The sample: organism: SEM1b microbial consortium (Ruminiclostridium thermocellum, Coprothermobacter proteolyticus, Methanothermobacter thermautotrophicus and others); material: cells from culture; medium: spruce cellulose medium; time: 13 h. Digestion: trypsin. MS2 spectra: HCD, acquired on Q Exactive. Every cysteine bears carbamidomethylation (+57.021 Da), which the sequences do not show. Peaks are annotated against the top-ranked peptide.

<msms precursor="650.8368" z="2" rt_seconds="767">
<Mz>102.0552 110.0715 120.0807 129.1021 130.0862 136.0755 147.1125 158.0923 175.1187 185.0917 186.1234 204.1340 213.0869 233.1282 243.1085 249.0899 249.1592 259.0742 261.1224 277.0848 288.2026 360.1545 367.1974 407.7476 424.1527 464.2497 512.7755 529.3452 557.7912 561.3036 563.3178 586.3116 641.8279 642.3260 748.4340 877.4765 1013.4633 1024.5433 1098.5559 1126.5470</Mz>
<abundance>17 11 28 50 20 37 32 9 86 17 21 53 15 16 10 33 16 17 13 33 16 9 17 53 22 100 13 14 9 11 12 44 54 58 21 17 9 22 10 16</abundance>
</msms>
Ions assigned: 175.1187 = y1 +R, 288.2026 = y2 +L, 529.3452 = y4 +QL, 407.7476 = y6 2+ +RE, 586.3116 = y10 2+, 1013.4633 = b9, 1126.5470 = b10 +L, 158.0923 = y1-NH3, 102.0552 = a1, 1098.5559 = a10, 641.8279 = precursor-H2O 2+, 642.3260 = precursor-NH3 2+, 243.1085 = internal-GGQ
Putative peptide: EGGQDREQLLR (almost certain)
Modifications: none; Theoretical neutral mass: 1299.6531 Da; Explained intensity: 37%